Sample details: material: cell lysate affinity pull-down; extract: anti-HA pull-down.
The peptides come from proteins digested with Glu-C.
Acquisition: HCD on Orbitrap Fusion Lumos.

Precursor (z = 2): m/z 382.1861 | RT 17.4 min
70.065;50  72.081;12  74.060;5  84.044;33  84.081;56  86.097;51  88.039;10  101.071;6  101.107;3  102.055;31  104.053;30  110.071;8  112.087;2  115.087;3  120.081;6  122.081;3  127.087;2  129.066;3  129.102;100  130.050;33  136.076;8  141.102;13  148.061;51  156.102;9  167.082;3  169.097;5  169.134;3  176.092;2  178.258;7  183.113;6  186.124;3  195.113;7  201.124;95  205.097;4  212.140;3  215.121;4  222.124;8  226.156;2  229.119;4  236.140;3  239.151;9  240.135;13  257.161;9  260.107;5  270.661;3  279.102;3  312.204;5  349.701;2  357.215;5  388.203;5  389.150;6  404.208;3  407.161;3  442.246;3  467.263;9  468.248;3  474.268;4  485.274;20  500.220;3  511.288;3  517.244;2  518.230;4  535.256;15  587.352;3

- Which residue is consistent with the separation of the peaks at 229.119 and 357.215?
  The residue matching the gap of 128.096 is lysine (K), residue mass 128.095.

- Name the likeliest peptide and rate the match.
  - EVKAGME (confidence 90%)

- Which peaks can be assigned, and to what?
  imm. V at 72.081 | imm. E-H2O at 84.044 | imm. K-NH3 at 84.081 | imm. K at 101.107 | a1 at 102.055 | imm. M at 104.053 | y1-H2O at 130.050 | y1 at 148.061 | a2 at 201.124 | b2 at 229.119 | int KAG at 257.161 | int AGM at 260.107 | y2 at 279.102 | b3 at 357.215 | int KAGM at 388.203 | y4-H2O at 389.150 | y4 at 407.161 | b5-H2O at 467.263 | b5-NH3 at 468.248 | b5 at 485.274 | y5-H2O at 517.244 | y5-NH3 at 518.230 | y5 at 535.256